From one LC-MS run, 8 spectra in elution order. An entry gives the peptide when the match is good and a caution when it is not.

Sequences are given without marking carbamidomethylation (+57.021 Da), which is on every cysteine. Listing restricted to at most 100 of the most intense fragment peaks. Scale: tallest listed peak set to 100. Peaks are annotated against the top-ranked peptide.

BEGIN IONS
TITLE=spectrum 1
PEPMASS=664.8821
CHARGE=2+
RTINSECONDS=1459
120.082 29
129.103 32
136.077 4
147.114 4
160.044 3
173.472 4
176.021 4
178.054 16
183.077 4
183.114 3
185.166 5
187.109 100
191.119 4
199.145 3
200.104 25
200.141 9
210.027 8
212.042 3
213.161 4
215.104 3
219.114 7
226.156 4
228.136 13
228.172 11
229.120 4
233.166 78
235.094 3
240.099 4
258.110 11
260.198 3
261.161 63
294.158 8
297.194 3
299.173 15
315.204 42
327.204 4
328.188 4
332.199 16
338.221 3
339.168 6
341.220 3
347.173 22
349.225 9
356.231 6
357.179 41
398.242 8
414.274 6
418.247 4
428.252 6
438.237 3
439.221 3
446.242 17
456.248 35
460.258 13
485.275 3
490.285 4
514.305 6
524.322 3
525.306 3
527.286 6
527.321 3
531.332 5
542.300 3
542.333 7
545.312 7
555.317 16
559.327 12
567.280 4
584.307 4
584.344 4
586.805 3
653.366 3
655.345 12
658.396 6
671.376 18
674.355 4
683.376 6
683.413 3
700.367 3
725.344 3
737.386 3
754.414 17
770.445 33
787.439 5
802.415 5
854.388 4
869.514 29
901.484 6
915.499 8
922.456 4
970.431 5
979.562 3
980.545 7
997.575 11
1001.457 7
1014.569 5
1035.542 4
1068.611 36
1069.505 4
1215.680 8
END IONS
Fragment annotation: 187.109: y2 +PA, 315.204: y3 +K, 414.274: y4 +V, 542.333: y5 +Q, 671.376: y6 +E, 770.445: y7 +V, 869.514: y8 +V, 997.575: y9 +Q, 1068.611: y10 +A, 1215.680: y11 +F, 261.161: b2 +IF, 332.199: b3 +A, 460.258: b4 +Q, 559.327: b5 +V, 658.396: b6 +V, 787.439: b7 +E, 915.499: b8 +Q, 1014.569: b9 +V, 297.194: y3-H2O, 525.306: y5-NH3, 653.366: y6-H2O, 979.562: y9-H2O, 980.545: y9-NH3, 490.285: y9-H2O++, 542.300: b5-NH3, 233.166: a2, 531.332: a5, 191.119: int. FA-CO, 199.145: int. VV, 200.104: int. AQ, 200.141: int. QV-CO, 219.114: int. FA, 226.156: int. KP, 228.136: int. QV, 228.172: int. VK, 229.120: int. VE, 240.099: int. EQ-H2O, 258.110: int. EQ, 299.173: int. AQV, 327.204: int. QVV, 328.188: int. VVE, 339.168: int. VEQ-H2O, 347.173: int. FAQ, 356.231: int. QVK, 357.179: int. VEQ, 398.242: int. AQVV, 446.242: int. FAQV, 456.248: int. QVVE, 485.275: int. EQVK, 120.082: imm(F)
First choice: IFAQVVEQVKPA - 99%
Monoisotopic mass: 1327.7500 Da | Bond coverage: 10 of 11 | Organism: Kuenenia stuttgartiensis

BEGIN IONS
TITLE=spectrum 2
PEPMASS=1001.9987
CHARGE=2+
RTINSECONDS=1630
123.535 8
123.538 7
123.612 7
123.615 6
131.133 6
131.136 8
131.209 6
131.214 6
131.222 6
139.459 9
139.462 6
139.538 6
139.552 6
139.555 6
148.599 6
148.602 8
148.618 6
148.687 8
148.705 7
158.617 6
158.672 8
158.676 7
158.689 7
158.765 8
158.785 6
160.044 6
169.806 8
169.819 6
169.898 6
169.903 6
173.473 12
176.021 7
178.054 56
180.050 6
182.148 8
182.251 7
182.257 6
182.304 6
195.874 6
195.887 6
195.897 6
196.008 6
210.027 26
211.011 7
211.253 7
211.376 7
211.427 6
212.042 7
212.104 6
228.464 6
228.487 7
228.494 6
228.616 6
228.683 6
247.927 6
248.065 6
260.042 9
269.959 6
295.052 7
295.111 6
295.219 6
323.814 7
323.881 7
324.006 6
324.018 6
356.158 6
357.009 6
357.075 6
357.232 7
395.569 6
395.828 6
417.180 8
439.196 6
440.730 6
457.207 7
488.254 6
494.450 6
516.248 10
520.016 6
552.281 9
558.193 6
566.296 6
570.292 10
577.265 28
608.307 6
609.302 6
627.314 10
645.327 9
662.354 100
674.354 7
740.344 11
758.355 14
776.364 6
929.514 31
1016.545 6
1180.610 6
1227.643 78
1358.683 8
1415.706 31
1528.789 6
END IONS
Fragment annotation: 662.354: y6, 929.514: y9 +PGI, 1016.545: y10 +S, 1227.643: y12 +PN, 1358.683: y13 +M, 1415.706: y14 +G, 1528.789: y15 +L, 645.327: b8, 776.364: b9 +M, 356.158: b5-H2O, 457.207: b6-H2O, 570.292: b7-H2O, 627.314: b8-H2O, 758.355: b9-H2O, 417.180: int. PGDF, 516.248: int. PGDFV, 566.296: int. PNSPGI
First choice: GSGATTLGMPNSPGIPGDFVK - 90%
Monoisotopic mass: 2001.9830 Da | Bond coverage: 7 of 20 | Organism: Kuenenia stuttgartiensis

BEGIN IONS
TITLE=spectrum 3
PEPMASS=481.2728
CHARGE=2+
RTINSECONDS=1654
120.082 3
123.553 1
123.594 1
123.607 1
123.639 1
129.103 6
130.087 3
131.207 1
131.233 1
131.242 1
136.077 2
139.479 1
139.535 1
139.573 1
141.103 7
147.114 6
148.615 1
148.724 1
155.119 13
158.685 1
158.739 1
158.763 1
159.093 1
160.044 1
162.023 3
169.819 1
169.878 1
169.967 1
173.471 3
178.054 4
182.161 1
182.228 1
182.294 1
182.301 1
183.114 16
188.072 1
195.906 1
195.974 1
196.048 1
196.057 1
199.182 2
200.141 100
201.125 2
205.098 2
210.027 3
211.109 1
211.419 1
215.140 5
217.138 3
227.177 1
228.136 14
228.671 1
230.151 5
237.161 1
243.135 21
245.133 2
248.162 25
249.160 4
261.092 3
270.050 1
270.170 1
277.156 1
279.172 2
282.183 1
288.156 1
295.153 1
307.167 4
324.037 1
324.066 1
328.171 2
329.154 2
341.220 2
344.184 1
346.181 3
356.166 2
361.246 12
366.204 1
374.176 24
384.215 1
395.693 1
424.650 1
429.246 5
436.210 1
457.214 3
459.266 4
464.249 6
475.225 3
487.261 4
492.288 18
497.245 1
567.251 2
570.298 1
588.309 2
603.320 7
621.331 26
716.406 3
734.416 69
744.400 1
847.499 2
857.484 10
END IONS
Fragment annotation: 147.114: y1 +K, 248.162: y2 +T, 361.246: y3 +I, 492.288: y4 +M, 621.331: y5 +E, 734.416: y6 +L, 847.499: y7 +I, 228.136: b2 +NI, 341.220: b3 +L, 129.103: y1-H2O, 130.087: y1-NH3, 230.151: y2-H2O, 603.320: y5-H2O, 716.406: y6-H2O, 211.109: b2-NH3, 200.141: a2, 199.182: int. IL-CO, 215.140: int. IT, 217.138: int. MI-CO, 227.177: int. IL, 243.135: int. LE, 245.133: int. MI, 261.092: int. EM, 328.171: int. MIT-H2O, 346.181: int. MIT, 356.166: int. LEM-H2O, 374.176: int. LEM, 475.225: int. EMIT, 487.261: int. ILEM
First choice: NILEMITK - 99%
Monoisotopic mass: 960.5314 Da | Bond coverage: 7 of 7 | Organism: Kuenenia stuttgartiensis

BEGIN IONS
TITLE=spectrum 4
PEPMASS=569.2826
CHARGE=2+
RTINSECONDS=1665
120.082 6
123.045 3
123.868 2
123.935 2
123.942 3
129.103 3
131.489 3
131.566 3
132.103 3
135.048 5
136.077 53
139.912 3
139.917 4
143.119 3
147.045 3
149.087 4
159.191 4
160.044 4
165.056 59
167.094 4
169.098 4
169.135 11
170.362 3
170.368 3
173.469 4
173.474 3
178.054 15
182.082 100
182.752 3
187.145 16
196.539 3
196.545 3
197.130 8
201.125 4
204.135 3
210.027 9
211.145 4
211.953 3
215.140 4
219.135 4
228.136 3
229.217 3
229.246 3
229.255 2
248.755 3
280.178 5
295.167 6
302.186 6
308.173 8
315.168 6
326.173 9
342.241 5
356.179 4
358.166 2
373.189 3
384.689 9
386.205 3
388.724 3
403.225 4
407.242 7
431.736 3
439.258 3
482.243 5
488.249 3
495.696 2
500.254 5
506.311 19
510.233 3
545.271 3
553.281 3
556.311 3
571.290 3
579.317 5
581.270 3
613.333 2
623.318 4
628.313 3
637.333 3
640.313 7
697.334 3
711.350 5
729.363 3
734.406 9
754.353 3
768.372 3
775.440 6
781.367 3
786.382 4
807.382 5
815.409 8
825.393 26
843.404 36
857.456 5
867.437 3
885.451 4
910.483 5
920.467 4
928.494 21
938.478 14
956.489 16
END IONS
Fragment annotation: 182.082: y1 +Y, 295.167: y2 +L, 169.098: b2 +AP, 373.189: b4 +FG, 571.290: b6 +PT, 628.313: b7 +G, 729.363: b8 +T, 786.382: b9 +G, 843.404: b10 +G, 956.489: b11 +L, 553.281: b6-H2O, 711.350: b8-H2O, 768.372: b9-H2O, 825.393: b10-H2O, 938.478: b11-H2O, 815.409: a10, 928.494: a11, 228.136: int. GGL, 500.254: int. PFGPT, 120.082: imm(F), 136.077: imm(Y)
First choice: APFGPTGTGGLY - 99%
Monoisotopic mass: 1136.5502 Da | Bond coverage: 8 of 11 | Organism: Kuenenia stuttgartiensis

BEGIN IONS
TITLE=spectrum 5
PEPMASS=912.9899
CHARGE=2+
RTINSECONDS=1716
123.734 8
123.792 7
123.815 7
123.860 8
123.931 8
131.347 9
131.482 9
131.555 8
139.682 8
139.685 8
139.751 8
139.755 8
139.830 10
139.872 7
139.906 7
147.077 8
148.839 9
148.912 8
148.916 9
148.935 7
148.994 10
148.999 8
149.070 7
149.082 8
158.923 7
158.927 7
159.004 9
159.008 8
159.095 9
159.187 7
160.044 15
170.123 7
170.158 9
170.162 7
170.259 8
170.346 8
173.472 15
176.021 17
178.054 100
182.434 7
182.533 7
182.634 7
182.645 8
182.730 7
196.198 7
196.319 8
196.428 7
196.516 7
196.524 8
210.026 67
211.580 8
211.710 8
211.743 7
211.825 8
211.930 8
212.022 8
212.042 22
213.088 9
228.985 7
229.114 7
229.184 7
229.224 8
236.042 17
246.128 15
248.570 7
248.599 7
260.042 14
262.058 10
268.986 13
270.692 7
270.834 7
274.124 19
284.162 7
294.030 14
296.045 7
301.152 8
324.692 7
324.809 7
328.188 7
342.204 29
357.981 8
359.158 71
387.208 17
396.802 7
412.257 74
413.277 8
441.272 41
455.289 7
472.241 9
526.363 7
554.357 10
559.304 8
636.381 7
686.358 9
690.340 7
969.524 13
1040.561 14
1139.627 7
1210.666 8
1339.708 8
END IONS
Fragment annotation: 412.257: y4, 969.524: y10, 1040.561: y11 +A, 1139.627: y12 +V, 1210.666: y13 +A, 1339.708: y14 +E, 274.124: b2 +CI, 387.208: b3 +I, 686.358: b6 +VEA, 246.128: a2
First choice: CIIVEAVAGNMGVVPPAK - 90%
Monoisotopic mass: 1823.9638 Da | Bond coverage: 8 of 17 | Organism: Kuenenia stuttgartiensis

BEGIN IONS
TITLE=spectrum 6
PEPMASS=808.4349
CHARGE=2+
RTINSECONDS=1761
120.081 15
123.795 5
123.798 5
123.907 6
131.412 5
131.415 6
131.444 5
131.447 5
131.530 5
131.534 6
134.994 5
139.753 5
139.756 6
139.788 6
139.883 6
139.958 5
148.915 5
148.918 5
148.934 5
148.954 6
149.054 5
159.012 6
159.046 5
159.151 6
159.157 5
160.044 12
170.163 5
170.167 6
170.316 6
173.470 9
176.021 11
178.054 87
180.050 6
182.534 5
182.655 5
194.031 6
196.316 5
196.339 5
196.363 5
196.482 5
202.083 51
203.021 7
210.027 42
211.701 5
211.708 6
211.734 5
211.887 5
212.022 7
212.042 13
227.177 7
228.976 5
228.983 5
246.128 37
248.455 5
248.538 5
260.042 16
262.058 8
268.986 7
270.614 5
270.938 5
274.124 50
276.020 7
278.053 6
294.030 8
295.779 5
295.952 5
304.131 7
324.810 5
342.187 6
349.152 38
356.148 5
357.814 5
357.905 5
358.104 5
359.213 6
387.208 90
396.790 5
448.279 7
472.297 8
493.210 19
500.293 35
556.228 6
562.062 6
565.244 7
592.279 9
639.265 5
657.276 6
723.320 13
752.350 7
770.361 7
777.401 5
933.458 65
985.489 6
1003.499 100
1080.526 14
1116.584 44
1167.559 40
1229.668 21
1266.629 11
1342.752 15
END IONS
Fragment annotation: 448.279: y4, 777.401: y7 +EAE, 1003.499: y9 +PE, 1116.584: y10 +I, 1229.668: y11 +I, 1342.752: y12 +L, 274.124: b2 +CL, 387.208: b3 +L, 500.293: b4 +I, 985.489: y9-H2O, 246.128: a2, 359.213: a3, 472.297: a4, 356.148: int. PEE, 556.228: int. PEEAE, 657.276: int. PEEAET
First choice: CLLIIPEEAETLSK - 85%
Monoisotopic mass: 1614.8539 Da | Bond coverage: 6 of 13 | Organism: Kuenenia stuttgartiensis

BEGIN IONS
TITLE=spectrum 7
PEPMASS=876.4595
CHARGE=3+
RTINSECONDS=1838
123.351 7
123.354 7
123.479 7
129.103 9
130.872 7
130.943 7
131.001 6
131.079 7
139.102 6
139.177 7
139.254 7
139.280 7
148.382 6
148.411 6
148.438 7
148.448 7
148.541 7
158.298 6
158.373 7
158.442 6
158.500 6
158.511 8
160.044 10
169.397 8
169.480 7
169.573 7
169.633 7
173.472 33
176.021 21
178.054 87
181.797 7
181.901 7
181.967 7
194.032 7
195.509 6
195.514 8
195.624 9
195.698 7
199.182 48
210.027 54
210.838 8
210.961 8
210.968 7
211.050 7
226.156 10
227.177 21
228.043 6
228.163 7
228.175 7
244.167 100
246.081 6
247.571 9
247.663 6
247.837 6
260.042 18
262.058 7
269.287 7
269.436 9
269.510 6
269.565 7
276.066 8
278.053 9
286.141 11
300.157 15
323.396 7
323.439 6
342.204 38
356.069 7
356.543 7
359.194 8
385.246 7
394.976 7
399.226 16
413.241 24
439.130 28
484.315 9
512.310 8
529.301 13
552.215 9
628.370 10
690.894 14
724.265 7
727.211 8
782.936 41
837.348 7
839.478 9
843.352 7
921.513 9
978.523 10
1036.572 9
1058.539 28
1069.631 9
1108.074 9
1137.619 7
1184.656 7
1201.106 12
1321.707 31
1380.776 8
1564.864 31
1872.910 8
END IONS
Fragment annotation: 244.167: y2 +PK, 359.194: y3 +D, 529.301: y5 +GI, 628.370: y6 +V, 1069.631: y10, 1184.656: y11 +D, 1380.776: y13 +PV, 690.894: y13++, 1564.864: y15 +PS, 782.936: y15++, 839.478: y16++ +L, 978.523: y18++ +DY, 1058.539: y19++ +C, 1108.074: y20++ +V, 1201.106: y22++ +DA, 227.177: b2 +LL, 342.204: b3 +D, 413.241: b4 +A, 512.310: b5 +V, 129.103: y1-H2O, 226.156: y2-H2O, 199.182: a2, 385.246: a4, 484.315: a5, 286.141: int. DAV, 300.157: int. LDA, 399.226: int. LDAV, 439.130: int. CDY, 552.215: int. CDYL
First choice: LLDAVCDYLPSPVDKEAIVGIDPK - 99%
Monoisotopic mass: 2626.3564 Da | Bond coverage: 14 of 23 | Organism: Kuenenia stuttgartiensis

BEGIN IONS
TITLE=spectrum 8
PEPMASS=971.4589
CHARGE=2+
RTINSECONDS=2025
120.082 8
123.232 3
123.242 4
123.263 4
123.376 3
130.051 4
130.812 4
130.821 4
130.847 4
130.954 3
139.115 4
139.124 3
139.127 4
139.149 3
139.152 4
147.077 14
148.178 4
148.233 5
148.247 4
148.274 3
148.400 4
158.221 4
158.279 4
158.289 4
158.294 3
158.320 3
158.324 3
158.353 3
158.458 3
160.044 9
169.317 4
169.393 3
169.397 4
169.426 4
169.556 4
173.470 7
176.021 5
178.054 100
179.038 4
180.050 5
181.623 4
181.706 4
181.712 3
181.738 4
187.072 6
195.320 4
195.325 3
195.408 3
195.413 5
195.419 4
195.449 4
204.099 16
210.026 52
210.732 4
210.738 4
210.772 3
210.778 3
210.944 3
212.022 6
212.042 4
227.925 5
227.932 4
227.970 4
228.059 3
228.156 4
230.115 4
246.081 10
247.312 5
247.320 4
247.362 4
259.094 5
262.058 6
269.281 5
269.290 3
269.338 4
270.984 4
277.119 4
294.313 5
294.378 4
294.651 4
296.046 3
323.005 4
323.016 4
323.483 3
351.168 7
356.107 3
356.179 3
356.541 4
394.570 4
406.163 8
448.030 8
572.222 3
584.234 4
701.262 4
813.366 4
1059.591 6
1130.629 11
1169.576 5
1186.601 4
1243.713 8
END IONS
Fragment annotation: 147.077: y1 +Q, 204.099: y2 +G, 351.168: y3 +F, 230.115: b2 +QT, 1186.601: b10, 130.051: y1-NH3, 187.072: y2-NH3, 572.222: b5-NH3, 701.262: b6-NH3, 813.366: b7-H2O, 1169.576: b10-NH3, 120.082: imm(F)
First choice: QTTEEELKQVFEEFGQ - 45%

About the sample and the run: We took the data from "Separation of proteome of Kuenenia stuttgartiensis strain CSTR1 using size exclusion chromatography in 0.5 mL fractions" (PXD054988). Sample from Candidatus Kuenenia stuttgartensis. The digestion used trypsin. Recorded with HCD fragmentation (instrument: Orbitrap Fusion).